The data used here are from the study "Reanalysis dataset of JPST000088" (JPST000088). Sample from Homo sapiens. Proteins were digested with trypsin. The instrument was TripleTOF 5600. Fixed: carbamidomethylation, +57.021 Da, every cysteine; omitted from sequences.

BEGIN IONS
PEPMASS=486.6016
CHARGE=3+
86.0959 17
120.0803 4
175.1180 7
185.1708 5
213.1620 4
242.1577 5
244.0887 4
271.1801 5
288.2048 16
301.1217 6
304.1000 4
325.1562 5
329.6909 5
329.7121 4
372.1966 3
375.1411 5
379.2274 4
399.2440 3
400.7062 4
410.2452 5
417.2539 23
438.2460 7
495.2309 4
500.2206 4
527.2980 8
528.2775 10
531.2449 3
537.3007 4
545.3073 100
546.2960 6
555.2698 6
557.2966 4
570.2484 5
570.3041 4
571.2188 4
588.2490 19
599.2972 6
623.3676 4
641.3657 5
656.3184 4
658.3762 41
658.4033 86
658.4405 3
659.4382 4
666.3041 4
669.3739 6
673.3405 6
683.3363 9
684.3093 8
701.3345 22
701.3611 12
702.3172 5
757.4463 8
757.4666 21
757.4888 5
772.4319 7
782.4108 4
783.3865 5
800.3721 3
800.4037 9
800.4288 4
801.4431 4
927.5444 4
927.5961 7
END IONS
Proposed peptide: MDQGVGLVLQELR
Chance of being right: 0.99
Chemical formula: C62H108N18O20S | Theoretical neutral mass: 1456.7708 Da | Precursor error: +8.3 ppm | Cleavages seen: 9 of 12 | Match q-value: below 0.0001 | Organism: Homo sapiens
Annotated peaks: imm(L/I) 86.0959 | y1 175.1180 | int. LV 213.1620 | y2-NH3 271.1801 | y2 288.2048 | b3 375.1411 | y6++ 379.2274 | y3-H2O 399.2440 | y3 417.2539 | y4-H2O 527.2980 | y4-NH3 528.2775 | y4 545.3073 | b6-H2O 570.2484 | b6-NH3 571.2188 | b6 588.2490 | y5-NH3 641.3657 | y5 658.3762 | a7 673.3405 | b7-NH3 684.3093 | b7 701.3345 | y6 757.4666 | b8-NH3 783.3865 | b8 800.4037 | y8 927.5444